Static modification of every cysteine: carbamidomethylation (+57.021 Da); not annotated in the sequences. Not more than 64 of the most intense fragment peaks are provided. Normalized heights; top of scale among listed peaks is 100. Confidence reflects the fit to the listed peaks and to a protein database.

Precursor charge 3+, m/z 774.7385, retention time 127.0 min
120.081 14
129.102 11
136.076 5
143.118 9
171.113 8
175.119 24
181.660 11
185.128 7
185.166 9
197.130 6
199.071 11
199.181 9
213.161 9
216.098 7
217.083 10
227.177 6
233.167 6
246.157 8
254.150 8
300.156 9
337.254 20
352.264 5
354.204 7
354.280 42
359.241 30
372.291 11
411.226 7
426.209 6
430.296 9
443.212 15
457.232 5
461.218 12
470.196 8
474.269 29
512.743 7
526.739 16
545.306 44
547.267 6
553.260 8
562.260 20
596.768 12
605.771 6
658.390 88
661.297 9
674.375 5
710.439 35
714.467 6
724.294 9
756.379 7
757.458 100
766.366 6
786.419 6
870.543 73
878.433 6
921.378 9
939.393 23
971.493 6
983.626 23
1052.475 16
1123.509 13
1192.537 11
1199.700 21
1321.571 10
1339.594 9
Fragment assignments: 175.119 y1; 246.157 y2; 359.241 y3; 474.269 y4; 545.306 y5; 658.390 y6; 757.458 y7; 870.543 y8; 983.626 y9; 1199.700 y11; 171.113 b2; 724.294 b6; 939.393 b8; 1052.475 b9; 1123.509 b10; 1339.594 b12; 921.378 b8-H2O; 1192.537 b11-H2O; 1321.571 b12-H2O; 143.118 a2; 185.128 int(LA); 185.166 int(LV-CO); 199.071 int(SE-H2O); 199.181 int(IL-CO); 213.161 int(LV); 216.098 int(SQ); 217.083 int(SE); 227.177 int(IL); 300.156 int(IAD)
Candidate peptides:
1. VAW(kyn)M(ox)SESQLASEILVIADLAR, probability 85%
PTMs: oxidation to kynurenine on W3 and oxidation on M4 | Elemental formula: C101H168N26O34S | Mass error: -0.0 ppm | Protein match: ESX-1 secretion-associated protein EspD (espD, P9WJD5) | Species: Mycobacterium tuberculosis | Order not shown by the fragments: V1-A2, W3-E6, S7-Q8, S11-E12

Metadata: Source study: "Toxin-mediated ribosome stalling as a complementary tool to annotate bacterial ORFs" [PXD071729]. The sample derives from Mycobacterium tuberculosis H37Rv. Digested with trypsin. Which instrument? Orbitrap Eclipse.